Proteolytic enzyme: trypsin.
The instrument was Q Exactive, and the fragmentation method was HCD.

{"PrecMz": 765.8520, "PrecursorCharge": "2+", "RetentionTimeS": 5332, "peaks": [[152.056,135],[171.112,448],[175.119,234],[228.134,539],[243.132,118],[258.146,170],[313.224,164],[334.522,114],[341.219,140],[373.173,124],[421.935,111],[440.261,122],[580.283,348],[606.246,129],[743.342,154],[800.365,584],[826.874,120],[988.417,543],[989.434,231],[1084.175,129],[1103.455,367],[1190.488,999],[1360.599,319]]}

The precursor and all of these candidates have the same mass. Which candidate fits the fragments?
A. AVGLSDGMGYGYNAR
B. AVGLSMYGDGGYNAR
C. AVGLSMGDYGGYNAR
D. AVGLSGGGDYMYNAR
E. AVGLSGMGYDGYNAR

Option A: AVGLSDGMGYGYNAR.

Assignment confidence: 0.99
Peaks accounted for:
171.11  b2
175.12  y1
228.13  b3
258.15  int(GLS)
313.22  a4
341.22  b4
373.17  int(GLSD)
580.28  y5
743.34  y6
800.37  y7
988.42  y9
1103.46  y10
1190.49  y11
1360.60  y13